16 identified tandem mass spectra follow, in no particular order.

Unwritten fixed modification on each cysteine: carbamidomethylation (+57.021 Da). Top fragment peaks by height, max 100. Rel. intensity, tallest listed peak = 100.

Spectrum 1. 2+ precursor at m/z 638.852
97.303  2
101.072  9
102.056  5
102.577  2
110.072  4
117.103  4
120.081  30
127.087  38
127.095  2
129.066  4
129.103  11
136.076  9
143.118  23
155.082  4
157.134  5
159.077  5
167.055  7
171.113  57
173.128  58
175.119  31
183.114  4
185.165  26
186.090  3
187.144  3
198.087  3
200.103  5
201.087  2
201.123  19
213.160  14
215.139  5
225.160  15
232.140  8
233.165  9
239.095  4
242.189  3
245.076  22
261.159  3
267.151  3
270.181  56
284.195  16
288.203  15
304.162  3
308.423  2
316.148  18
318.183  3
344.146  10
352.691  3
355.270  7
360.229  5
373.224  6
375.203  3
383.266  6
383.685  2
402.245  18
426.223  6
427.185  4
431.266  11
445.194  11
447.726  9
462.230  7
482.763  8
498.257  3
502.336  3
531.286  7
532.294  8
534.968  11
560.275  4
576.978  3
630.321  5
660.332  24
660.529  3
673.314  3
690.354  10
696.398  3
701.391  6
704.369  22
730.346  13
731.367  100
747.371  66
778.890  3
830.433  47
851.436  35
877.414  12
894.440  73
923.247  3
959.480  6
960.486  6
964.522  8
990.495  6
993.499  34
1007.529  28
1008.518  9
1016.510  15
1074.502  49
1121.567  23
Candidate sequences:
1. VAVLFGGK(carb)SAER - 90%
Mods: carbamylation on K8; Explained intensity: 36%; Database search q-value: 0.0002
Fragment assignments: 102.056 (immonium E), 120.081 (immonium F), 143.118 (a2), 171.113 (b2), 175.119 (y1), 242.189 (a3), 270.181 (b3), 284.195 (internal AVL), 304.162 (y2), 318.183 (internal LFG), 355.270 (a4), 360.229 (internal VLF), 375.203 (y3), 383.266 (b4), 431.266 (internal AVLF), 447.726 (y8^2+), 462.230 (y4), 690.354 (y6), 730.346 (y7-NH3), 747.371 (y7), 877.414 (y8-NH3), 894.440 (y8), 990.495 (y9-NH3), 1007.529 (y9)

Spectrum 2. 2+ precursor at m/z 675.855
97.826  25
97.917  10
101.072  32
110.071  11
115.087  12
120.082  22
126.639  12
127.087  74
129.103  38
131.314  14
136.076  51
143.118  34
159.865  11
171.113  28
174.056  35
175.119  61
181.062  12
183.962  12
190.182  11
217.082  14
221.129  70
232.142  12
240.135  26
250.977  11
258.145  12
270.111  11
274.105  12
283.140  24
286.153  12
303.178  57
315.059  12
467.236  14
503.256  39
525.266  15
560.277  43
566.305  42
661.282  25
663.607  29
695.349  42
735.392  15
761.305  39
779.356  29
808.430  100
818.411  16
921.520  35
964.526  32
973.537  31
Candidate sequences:
1. GLSEGVLEYK(carb)GR - 90%
Mods: carbamylation on K10; Explained intensity: 35%; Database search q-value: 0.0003
Fragment assignments: 136.076 (immonium Y), 143.118 (a2), 171.113 (b2), 175.119 (y1), 232.142 (y2), 240.135 (b3-H2O), 258.145 (b3), 274.105 (internal SEG), 525.266 (b6-H2O), 566.305 (y4), 695.349 (y5), 808.430 (y6), 964.526 (y8)

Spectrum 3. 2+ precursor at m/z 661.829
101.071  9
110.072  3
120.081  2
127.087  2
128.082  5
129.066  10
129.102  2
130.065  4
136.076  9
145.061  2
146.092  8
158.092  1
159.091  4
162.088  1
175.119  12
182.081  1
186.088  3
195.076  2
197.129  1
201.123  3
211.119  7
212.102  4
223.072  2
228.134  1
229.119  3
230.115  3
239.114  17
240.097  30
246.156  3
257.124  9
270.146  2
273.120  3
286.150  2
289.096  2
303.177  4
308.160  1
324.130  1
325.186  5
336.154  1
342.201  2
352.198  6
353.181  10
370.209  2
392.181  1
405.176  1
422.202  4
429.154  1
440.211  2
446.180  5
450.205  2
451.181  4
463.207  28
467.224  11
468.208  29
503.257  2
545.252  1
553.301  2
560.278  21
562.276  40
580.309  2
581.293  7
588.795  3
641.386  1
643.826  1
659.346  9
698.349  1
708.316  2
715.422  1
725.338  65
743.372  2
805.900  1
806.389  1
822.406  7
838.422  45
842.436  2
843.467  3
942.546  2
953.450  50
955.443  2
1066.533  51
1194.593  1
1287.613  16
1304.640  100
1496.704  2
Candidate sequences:
1. QQLDLYVCQR - 99%
Mods: only the fixed ones; Explained intensity: 63%; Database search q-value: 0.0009
Fragment assignments: 101.071 (a1), 136.076 (immonium Y), 158.092 (y1-NH3), 175.119 (y1), 201.123 (internal LD-CO), 229.119 (internal LD), 239.114 (b2-H2O), 240.097 (b2-NH3), 257.124 (b2), 286.150 (y2-NH3), 289.096 (internal CQ), 303.177 (y2), 342.201 (internal LDL), 352.198 (b3-H2O), 353.181 (b3-NH3), 370.209 (b3), 392.181 (internal DLY), 446.180 (y3-NH3), 463.207 (y3), 467.224 (b4-H2O), 468.208 (b4-NH3), 545.252 (y4-NH3), 562.276 (y4), 580.309 (b5-H2O), 581.293 (b5-NH3), 588.795 (y9-H2O^2+), 708.316 (y5-NH3), 725.338 (y5), 743.372 (b6-H2O), 838.422 (y6), 842.436 (b7-H2O), 953.450 (y7), 1066.533 (y8), 1194.593 (y9)

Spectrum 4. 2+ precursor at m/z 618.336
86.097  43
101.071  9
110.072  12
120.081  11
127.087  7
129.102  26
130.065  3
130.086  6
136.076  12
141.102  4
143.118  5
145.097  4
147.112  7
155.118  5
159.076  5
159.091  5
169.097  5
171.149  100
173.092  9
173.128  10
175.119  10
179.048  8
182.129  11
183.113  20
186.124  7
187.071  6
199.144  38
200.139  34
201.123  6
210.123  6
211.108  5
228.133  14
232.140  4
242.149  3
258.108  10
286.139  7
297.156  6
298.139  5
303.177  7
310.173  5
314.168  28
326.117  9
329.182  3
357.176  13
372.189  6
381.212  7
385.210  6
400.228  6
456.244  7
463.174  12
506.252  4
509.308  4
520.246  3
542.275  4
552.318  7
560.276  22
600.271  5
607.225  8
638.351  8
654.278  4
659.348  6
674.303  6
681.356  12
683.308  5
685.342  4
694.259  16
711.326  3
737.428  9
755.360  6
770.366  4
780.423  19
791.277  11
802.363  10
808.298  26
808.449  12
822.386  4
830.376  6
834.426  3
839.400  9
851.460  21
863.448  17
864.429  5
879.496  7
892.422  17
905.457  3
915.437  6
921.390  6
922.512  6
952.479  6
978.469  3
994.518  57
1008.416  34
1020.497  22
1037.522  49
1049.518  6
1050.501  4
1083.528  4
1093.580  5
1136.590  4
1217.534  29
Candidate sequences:
1. VVDAAVEK(carb)AYK - 90%
Mods: carbamylation on K8; Explained intensity: 36%; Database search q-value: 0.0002
Fragment assignments: 129.102 (y1-H2O), 130.086 (y1-NH3), 136.076 (immonium Y), 147.112 (y1), 171.149 (a2), 199.144 (b2), 242.149 (internal AAV), 258.108 (internal DAA), 286.139 (internal VDA), 310.173 (y2), 314.168 (b3), 357.176 (internal VDAA), 372.189 (internal EK(carb)A), 381.212 (y3), 385.210 (b4), 456.244 (b5), 552.318 (y4), 681.356 (y5), 780.423 (y6), 834.426 (y7-NH3), 851.460 (y7), 1020.497 (y9-NH3), 1037.522 (y9), 1136.590 (y10)

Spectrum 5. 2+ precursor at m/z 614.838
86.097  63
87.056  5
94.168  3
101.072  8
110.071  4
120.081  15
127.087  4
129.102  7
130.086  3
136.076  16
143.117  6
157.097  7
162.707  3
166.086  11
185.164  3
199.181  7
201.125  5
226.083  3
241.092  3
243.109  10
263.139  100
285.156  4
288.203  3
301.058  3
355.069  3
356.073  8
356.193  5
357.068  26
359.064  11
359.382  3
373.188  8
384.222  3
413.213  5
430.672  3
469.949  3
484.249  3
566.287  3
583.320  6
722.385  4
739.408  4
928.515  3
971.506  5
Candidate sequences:
1. NQIGAVVGVQPF - 99%
Mods: none; Explained intensity: 68%; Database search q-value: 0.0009
Fragment assignments: 86.097 (immonium L/I), 87.056 (a1), 101.072 (immonium Q), 120.081 (immonium F), 129.102 (internal VG-CO), 157.097 (internal VG), 166.086 (y1), 226.083 (b2-NH3), 243.109 (b2), 263.139 (y2), 285.156 (internal GVQ), 356.193 (b3), 373.188 (y3-H2O), 384.222 (internal VGVQ), 413.213 (b4), 484.249 (b5), 566.287 (b6-NH3), 583.320 (b6), 722.385 (b8-NH3), 739.408 (b8)

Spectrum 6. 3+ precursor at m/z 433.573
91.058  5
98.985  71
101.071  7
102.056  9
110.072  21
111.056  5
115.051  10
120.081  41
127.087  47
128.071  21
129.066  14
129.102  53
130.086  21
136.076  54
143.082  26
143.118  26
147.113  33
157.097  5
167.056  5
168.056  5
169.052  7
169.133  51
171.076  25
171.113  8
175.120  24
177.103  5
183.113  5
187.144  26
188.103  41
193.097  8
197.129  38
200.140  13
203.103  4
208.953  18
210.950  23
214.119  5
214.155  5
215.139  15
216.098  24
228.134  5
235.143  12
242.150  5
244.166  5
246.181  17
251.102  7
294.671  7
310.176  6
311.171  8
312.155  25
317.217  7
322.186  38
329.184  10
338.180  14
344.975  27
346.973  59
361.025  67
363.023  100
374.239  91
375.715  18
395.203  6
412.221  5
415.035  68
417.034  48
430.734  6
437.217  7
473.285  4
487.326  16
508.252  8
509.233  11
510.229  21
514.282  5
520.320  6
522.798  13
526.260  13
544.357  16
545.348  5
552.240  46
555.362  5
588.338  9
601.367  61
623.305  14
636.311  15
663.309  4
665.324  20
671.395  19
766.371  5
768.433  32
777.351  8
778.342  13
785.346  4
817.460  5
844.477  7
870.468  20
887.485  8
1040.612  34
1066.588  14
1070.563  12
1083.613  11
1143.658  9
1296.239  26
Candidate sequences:
1. NTPVDK(carb)GGIGAVK - 90%
Mods: carbamylation on K6; Explained intensity: 23%; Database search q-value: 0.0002
Fragment assignments: 129.102 (y1-H2O), 130.086 (y1-NH3), 147.113 (y1), 188.103 (a2), 216.098 (b2), 228.134 (internal GGI), 242.150 (internal IGA), 244.166 (y5^2+), 246.181 (y2), 312.155 (internal PVD), 317.217 (y3), 374.239 (y4), 412.221 (b4), 487.326 (y5), 509.233 (b5-H2O), 601.367 (y7), 870.468 (y9-NH3), 1066.588 (y11-NH3), 1083.613 (y11)

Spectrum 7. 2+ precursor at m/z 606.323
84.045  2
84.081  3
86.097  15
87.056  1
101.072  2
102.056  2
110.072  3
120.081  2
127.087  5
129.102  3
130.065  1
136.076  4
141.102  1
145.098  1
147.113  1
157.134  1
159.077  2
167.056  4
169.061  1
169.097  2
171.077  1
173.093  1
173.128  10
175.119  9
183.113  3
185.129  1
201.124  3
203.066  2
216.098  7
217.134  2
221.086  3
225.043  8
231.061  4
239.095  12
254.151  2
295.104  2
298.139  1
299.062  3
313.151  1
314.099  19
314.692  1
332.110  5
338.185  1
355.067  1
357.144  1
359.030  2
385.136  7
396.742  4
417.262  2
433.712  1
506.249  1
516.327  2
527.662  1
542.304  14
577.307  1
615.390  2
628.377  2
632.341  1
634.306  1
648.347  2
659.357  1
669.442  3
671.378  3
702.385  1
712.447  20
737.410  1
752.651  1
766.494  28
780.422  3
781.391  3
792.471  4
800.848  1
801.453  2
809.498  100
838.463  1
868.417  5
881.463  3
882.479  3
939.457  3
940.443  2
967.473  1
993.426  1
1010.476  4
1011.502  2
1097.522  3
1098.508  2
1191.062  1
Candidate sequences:
1. DDTAPPVVAK(carb)R - 90%
Mods: carbamylation on K10; Explained intensity: 46%; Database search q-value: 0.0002
Fragment assignments: 141.102 (internal AP-CO), 145.098 (internal TA-CO), 169.097 (internal AP), 173.093 (internal TA), 175.119 (y1), 203.066 (a2), 231.061 (b2), 314.099 (b3-H2O), 332.110 (b3), 385.136 (b4-H2O), 396.742 (y7-NH3^2+), 417.262 (y3), 516.327 (y4), 615.390 (y5), 712.447 (y6), 792.471 (y7-NH3), 809.498 (y7)

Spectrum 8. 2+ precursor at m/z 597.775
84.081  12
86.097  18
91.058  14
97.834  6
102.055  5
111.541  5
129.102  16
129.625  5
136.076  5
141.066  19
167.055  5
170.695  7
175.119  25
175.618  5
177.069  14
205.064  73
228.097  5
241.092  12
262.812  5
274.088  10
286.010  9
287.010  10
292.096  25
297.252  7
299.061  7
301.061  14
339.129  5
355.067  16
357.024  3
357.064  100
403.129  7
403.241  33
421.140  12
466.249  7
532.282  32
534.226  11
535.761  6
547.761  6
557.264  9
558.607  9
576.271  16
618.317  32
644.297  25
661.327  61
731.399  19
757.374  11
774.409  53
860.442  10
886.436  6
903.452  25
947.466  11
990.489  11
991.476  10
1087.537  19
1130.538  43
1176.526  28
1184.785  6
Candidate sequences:
1. M(ox)GSELEEGK(carb)R - 90%
Mods: oxidation on M1 and carbamylation on K9; Explained intensity: 47%; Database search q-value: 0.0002
Fragment assignments: 86.097 (immonium L/I), 102.055 (immonium E), 141.066 (b2-CH4SO), 175.119 (y1), 177.069 (a2), 205.064 (b2), 228.097 (b3-CH4SO), 274.088 (b3-H2O), 292.096 (b3), 403.129 (b4-H2O), 403.241 (y3), 421.140 (b4), 532.282 (y4), 534.226 (b5), 644.297 (y5-NH3), 661.327 (y5), 774.409 (y6), 903.452 (y7), 990.489 (y8)

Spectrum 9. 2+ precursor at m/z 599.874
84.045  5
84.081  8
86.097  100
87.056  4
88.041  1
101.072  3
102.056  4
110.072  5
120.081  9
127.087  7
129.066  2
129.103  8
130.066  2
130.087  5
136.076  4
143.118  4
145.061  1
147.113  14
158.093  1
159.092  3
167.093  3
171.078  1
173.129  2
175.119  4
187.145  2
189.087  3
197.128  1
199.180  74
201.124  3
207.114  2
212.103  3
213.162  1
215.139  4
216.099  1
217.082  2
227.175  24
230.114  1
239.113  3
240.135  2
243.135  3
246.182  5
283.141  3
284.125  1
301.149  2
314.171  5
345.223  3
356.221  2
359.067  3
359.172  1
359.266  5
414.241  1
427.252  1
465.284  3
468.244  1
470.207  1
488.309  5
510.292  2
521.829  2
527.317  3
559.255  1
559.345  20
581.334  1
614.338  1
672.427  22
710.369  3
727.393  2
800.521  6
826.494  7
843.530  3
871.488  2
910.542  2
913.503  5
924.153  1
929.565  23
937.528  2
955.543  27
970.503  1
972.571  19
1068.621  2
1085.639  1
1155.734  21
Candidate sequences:
1. LIEK(carb)IAELVK - 90%
Mods: carbamylation on K4; Explained intensity: 69%; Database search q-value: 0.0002
Fragment assignments: 84.045 (immonium E-H2O), 84.081 (immonium K-NH3), 86.097 (immonium L/I), 102.056 (immonium E), 129.103 (y1-H2O), 130.087 (y1-NH3), 147.113 (y1), 199.180 (a2), 215.139 (internal IE-CO), 227.175 (b2), 243.135 (internal IE), 246.182 (y2), 283.141 (internal EK(carb)-H2O), 301.149 (internal EK(carb)), 314.171 (internal IAE), 356.221 (b3), 359.266 (y3), 427.252 (internal IAEL), 488.309 (y4), 510.292 (b4-NH3), 527.317 (b4), 559.345 (y5), 672.427 (y6), 826.494 (y7-NH3), 843.530 (y7), 955.543 (y8-NH3), 972.571 (y8), 1068.621 (y9-NH3), 1085.639 (y9)

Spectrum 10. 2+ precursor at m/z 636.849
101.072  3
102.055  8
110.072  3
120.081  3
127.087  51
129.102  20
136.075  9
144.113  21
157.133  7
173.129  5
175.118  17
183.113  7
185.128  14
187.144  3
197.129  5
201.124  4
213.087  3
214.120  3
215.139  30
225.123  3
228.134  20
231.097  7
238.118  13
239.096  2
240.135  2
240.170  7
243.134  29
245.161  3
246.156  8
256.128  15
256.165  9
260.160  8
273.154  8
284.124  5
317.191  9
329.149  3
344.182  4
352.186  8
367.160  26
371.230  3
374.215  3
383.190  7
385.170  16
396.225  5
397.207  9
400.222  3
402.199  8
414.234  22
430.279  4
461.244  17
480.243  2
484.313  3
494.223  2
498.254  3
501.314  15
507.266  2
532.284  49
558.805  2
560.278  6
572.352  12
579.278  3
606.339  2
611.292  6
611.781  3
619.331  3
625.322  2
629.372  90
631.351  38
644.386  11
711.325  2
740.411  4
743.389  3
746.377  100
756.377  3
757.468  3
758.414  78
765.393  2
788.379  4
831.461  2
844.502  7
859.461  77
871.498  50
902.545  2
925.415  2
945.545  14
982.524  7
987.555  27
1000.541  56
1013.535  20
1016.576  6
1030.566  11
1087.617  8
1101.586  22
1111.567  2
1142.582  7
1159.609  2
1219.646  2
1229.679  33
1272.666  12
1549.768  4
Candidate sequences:
1. K(carb)TELEGAALAAR - 85%
Mods: carbamylation on K1; Explained intensity: 35%
Fragment assignments: 102.055 (immonium E), 144.113 (a1), 175.118 (y1), 245.161 (a2), 246.156 (y2), 256.128 (b2-NH3), 256.165 (internal AAL), 273.154 (b2), 317.191 (y3), 344.182 (internal TEL), 385.170 (b3-NH3), 402.199 (b3), 430.279 (y4), 498.254 (b4-NH3), 501.314 (y5), 572.352 (y6), 629.372 (y7), 740.411 (y8-H2O), 758.414 (y8), 871.498 (y9), 982.524 (y10-H2O), 1000.541 (y10), 1101.586 (y11)

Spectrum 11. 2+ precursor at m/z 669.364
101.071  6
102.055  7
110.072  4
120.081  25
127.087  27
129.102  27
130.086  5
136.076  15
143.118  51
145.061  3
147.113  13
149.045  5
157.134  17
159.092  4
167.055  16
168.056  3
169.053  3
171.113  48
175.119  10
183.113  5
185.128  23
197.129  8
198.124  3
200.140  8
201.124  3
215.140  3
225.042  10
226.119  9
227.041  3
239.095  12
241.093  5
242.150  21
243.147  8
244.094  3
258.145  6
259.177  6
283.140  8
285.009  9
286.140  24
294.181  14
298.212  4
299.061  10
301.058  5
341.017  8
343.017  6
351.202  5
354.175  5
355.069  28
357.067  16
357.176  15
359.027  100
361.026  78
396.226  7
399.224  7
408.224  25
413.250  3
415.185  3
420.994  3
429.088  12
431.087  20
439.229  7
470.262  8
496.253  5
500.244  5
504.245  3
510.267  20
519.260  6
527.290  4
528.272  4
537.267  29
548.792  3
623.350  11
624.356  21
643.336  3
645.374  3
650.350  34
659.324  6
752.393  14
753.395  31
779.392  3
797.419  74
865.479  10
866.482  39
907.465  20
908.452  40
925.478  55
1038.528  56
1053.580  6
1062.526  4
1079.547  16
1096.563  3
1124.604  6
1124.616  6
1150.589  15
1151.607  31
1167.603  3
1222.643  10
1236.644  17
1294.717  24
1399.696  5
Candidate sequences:
1. GLAK(carb)QFIENFK - 90%
Mods: carbamylation on K4; Explained intensity: 37%; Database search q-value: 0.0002
Fragment assignments: 101.071 (immonium Q), 102.055 (immonium E), 120.081 (immonium F), 129.102 (y1-H2O), 130.086 (y1-NH3), 143.118 (a2), 147.113 (y1), 171.113 (b2), 242.150 (b3), 294.181 (y2), 357.176 (internal IEN), 396.226 (b4-NH3), 408.224 (y3), 413.250 (b4), 504.245 (internal FIEN), 519.260 (y4-H2O), 537.267 (y4), 548.792 (y8^2+), 650.350 (y5), 797.419 (y6), 907.465 (y7-H2O), 908.452 (y7-NH3), 925.478 (y7), 1079.547 (y8-NH3), 1150.589 (y9-NH3)

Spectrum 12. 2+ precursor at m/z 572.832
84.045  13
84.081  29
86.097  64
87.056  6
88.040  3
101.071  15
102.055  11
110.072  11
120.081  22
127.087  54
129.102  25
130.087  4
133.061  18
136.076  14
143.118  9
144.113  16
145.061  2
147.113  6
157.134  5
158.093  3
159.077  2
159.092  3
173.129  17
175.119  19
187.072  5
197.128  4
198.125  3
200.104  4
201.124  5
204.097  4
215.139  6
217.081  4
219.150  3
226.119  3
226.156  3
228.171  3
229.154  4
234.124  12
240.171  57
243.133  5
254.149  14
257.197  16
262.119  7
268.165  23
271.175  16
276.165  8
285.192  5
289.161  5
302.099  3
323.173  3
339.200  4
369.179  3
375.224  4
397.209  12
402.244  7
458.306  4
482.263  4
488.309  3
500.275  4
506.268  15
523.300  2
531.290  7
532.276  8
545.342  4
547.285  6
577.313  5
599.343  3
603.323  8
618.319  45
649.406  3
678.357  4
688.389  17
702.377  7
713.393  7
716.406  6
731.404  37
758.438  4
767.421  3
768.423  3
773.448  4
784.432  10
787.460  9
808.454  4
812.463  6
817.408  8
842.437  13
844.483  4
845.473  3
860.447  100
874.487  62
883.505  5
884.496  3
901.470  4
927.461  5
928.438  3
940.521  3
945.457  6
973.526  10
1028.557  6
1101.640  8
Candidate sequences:
1. VK(carb)SVAELVEK - 90%
Mods: carbamylation on K2; Explained intensity: 26%; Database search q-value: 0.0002
Fragment assignments: 84.045 (immonium E-H2O), 84.081 (immonium K-NH3), 86.097 (immonium L/I), 102.055 (immonium E), 129.102 (y1-H2O), 130.087 (y1-NH3), 147.113 (y1), 254.149 (b2-NH3), 271.175 (b2), 375.224 (y3), 488.309 (y4), 523.300 (y9^2+), 599.343 (y5-H2O), 688.389 (y6), 787.460 (y7), 874.487 (y8), 1028.557 (y9-NH3)

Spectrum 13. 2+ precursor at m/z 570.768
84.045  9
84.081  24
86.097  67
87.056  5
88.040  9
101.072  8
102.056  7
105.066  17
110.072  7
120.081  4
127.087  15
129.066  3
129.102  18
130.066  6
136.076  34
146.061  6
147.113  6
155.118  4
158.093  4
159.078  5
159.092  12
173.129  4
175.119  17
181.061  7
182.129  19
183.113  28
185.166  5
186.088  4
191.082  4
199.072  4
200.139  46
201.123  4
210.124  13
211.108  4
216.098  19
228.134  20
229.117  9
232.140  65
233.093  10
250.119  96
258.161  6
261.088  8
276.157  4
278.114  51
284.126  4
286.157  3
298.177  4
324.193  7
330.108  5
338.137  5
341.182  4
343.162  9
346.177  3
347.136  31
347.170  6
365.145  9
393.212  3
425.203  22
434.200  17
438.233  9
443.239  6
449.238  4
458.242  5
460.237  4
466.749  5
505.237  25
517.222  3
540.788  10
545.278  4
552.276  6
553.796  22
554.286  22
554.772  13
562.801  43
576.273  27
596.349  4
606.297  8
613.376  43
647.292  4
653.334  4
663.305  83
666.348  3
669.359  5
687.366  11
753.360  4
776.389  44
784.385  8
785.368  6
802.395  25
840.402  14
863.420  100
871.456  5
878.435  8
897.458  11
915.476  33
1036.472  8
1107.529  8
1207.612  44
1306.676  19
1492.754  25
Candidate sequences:
1. NYSLSAASN(deam)GR - 99%
Mods: deamidation on N9; Explained intensity: 46%; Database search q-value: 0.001
Fragment assignments: 86.097 (immonium L/I), 87.056 (a1), 136.076 (immonium Y), 158.093 (y1-NH3), 159.078 (internal SA), 173.129 (internal SL-CO), 175.119 (y1), 183.113 (internal SL-H2O), 201.123 (internal SL), 232.140 (y2), 250.119 (a2), 261.088 (b2-NH3), 278.114 (b2), 347.136 (b3-H2O), 347.170 (y3), 365.145 (b3), 434.200 (y4), 505.237 (y5), 576.273 (y6), 663.305 (y7), 776.389 (y8), 863.420 (y9)

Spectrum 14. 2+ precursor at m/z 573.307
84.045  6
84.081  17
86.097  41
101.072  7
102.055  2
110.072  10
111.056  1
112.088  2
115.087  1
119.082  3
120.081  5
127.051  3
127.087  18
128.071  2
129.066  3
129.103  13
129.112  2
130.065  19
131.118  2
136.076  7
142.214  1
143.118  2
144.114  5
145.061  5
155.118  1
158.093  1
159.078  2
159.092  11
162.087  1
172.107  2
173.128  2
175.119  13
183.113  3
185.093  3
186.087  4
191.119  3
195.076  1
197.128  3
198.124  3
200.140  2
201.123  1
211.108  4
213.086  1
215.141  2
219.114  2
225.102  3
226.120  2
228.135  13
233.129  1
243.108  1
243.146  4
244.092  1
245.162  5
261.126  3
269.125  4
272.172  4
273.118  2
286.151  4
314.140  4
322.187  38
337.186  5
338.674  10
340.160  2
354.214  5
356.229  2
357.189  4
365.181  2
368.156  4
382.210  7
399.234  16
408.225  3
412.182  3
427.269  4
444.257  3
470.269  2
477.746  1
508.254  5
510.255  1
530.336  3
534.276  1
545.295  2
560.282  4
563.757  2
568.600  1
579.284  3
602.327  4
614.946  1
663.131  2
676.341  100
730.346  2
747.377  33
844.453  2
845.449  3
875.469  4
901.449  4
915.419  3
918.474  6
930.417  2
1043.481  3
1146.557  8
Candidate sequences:
1. LNK(carb)APAADFR - 90%
Mods: carbamylation on K3; Explained intensity: 53%; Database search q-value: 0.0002
Fragment assignments: 86.097 (immonium L/I), 112.088 (immonium R-NH3), 120.081 (immonium F), 129.112 (immonium R), 158.093 (y1-NH3), 175.119 (y1), 200.140 (a2), 211.108 (b2-NH3), 228.135 (b2), 243.146 (internal K(carb)A), 286.151 (internal NK(carb)), 322.187 (y2), 338.674 (y6^2+), 357.189 (internal NK(carb)A), 382.210 (b3-NH3), 399.234 (b3), 470.269 (b4), 508.254 (y4), 579.284 (y5), 676.341 (y6), 730.346 (y7-NH3), 747.377 (y7), 901.449 (y8-NH3), 918.474 (y8)

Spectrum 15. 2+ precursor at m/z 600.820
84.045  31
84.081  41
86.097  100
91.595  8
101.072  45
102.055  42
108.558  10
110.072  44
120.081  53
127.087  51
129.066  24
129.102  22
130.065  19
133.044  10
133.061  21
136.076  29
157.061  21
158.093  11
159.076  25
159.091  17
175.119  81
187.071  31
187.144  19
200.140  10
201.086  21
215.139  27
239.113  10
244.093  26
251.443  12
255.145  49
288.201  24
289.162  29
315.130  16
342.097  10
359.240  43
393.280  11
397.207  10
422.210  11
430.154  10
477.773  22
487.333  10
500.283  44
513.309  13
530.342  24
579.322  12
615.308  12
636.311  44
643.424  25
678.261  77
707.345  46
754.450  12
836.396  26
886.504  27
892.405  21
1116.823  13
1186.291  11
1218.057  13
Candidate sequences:
1. ADQDQLK(carb)ALR - 90%
Mods: carbamylation on K7; Explained intensity: 34%; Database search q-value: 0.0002
Fragment assignments: 84.045 (immonium Q-NH3), 86.097 (immonium L/I), 101.072 (immonium Q), 158.093 (y1-NH3), 159.076 (a2), 175.119 (y1), 187.071 (b2), 288.201 (y2), 315.130 (b3), 359.240 (y3), 430.154 (b4), 513.309 (y4-NH3), 530.342 (y4), 643.424 (y5), 754.450 (y6-NH3), 886.504 (y7)

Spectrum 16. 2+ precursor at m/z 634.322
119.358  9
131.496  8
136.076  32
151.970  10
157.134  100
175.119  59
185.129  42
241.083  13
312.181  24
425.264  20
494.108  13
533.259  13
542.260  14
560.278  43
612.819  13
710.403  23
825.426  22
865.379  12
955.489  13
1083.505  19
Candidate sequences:
1. AIEEDGGK(carb)IHR - 85%
Mods: carbamylation on K8; Explained intensity: 67%; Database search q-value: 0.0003
Fragment assignments: 157.134 (a2), 175.119 (y1), 185.129 (b2), 312.181 (y2), 425.264 (y3), 533.259 (y9-H2O^2+), 542.260 (y9^2+), 710.403 (y6), 825.426 (y7), 1083.505 (y9)

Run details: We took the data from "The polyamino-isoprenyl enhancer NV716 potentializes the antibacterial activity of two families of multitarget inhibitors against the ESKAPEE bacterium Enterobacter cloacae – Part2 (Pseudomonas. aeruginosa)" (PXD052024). The analysed material came from Pseudomonas aeruginosa BWHPSA046. Protein digestion was performed with trypsin. The mass spectrometer was Q Exactive Plus. Where isotope peaks gave a fragment's charge, it was converted to its singly charged m/z.